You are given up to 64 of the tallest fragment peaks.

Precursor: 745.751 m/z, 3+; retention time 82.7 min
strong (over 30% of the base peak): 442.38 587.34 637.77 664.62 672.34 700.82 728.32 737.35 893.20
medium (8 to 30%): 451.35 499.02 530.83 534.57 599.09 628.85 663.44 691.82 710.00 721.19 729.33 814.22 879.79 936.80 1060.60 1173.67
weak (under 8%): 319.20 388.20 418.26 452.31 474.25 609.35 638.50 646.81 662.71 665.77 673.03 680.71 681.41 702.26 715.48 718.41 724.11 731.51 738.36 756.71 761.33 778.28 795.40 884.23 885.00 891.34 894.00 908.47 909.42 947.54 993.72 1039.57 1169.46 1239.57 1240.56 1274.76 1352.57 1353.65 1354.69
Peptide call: SYLNMDAIMEAIK(tmtpro)K(tmtpro) - 0.99
Mods: a TMTpro tag on K13 and a TMTpro tag on K14
Bonds covered: 11 of 13
From protein: Propionyl-CoA carboxylase alpha chain, mitochondrial (PCCA, P05165)
Precursor neutral mass: 2234.231 Da
Fragment annotation:
- 451.35: y1
- 442.38: y2 2+
- 534.57: y4 2+
- 599.09: y5 2+
- 664.62: y6 2+
- 721.19: y7 2+
- 756.71: y8 2+
- 814.22: y9 2+
- 879.79: y10 2+
- 936.80: y11 2+
- 609.35: b5
- 724.11: b6
- 795.40: b7
- 908.47: b8
- 1039.57: b9
- 1239.57: b11
- 1352.57: b12
- 893.20: b13 2+
- 499.02: y3 2+ or y8-H2O 3+
- 452.31: y1 isotope
- 1240.56: b11 isotope

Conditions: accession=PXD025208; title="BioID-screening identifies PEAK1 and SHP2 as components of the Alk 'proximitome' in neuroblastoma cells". Sample: Homo sapiens. The study used BioID proximity labelling to identify proteins near the receptor tyrosine kinase ALK in neuroblastoma cells. Cells expressing inducible ALK-BirA* fusions were stimulated with ALKAL ligands with or without the ALK inhibitor lorlatinib. Biotinylated proteins were pulled down and quantified by TMT multiplexing. Sample conditions: strain: neuroblastoma cell line expressing inducible ALK-BirA*; material: cells; extract: streptavidin pull-down of biotinylated proteins. Enzyme used for proteolysis: trypsin. MS/MS on Orbitrap Fusion Lumos, fragmentation by CID. Expect fragment mass errors of up to 0.5 m/z.